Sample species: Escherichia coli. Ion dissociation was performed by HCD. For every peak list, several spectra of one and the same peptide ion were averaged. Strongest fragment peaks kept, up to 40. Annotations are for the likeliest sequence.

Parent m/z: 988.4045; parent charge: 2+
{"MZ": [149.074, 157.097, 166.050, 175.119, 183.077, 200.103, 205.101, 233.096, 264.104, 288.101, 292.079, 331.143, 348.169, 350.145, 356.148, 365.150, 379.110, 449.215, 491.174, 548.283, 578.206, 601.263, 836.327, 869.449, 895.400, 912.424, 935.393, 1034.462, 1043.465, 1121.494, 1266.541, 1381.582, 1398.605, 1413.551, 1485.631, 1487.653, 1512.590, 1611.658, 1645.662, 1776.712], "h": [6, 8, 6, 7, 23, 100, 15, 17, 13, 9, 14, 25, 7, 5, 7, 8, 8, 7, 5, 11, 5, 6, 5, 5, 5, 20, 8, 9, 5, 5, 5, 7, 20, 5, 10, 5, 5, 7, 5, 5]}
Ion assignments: 264.104 (y2+); 365.150 (y3+); 912.424 (y8+); 1043.465 (y9+); 1398.605 (y12+); 1485.631 (y13+); 1645.662 (y14+); 1776.712 (y15+); 200.103 (b2+); 331.143 (b3+); 491.174 (b4+); 578.206 (b5+); 1512.590 (b13+); 1611.658 (b14+); 895.400 (y8-NH3+); 1381.582 (y12-NH3+); 183.077 (b2-NH3+); 205.101 (int(TM-CO)); 233.096 (int(TM)); 292.079 (int(MC(+57.02))); 350.145 (int(PHD)); 356.148 (int(PEE)); 379.110 (int(MC(+57.02)S)); 449.215 (int(PHDV)); 548.283 (int(PHDVV))
Ranking:
1. AQMC(+57.02)SPEEMPHDVVTMN (0.99)
Modified residues: carbamidomethylation on C4
Molecular formula: C79H126N22O29S4
Calculated mass: 1974.7944 Da
Cleavages seen: 9 of 16
Source protein: Regulator of nucleoside diphosphate kinase (rnk, P0AFW4)
Protein's organism: Escherichia coli